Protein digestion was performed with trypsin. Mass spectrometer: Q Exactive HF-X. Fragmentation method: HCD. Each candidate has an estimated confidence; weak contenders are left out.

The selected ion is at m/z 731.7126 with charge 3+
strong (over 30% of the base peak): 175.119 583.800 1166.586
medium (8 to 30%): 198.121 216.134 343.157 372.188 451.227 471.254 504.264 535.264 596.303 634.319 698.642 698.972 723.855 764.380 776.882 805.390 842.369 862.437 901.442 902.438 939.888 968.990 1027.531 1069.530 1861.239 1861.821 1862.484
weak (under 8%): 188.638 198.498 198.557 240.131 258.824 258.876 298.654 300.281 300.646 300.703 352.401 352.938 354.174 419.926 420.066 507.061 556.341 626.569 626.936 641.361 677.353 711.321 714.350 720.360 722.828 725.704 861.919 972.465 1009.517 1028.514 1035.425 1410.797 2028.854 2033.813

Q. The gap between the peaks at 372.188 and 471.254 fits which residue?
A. Here the gap is 99.066, a match for valine (V) with its residue mass of 99.068.

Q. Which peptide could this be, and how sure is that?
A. KQDVLGPSTTPPAHSSSNTIR [99%]

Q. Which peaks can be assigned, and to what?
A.
583.80 → y11(2+)
1166.59 → y11
175.12 → y1
1069.53 → y10
764.38 → y7
805.39 → y16(2+)
1027.53 → b10
451.23 → y8(2+)
776.88 → y15(2+)
372.19 → b3
343.16 → int QDV
902.44 → y8 isotope
901.44 → y8
634.32 → y12(2+)
471.25 → b4
535.26 → y10(2+)
968.99 → y19(2+)
725.70 → prec-18(3+)
240.13 → b2-17
641.36 → b6
1009.52 → b10-18
677.35 → y6
972.47 → y9
354.17 → b3-18

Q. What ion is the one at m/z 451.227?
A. Assignment for m/z 451.227: y8(2+), i.e. the last 8 residues (HSSSNTIR), charge 2+.

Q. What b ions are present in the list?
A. b3, b4, b6 and b10.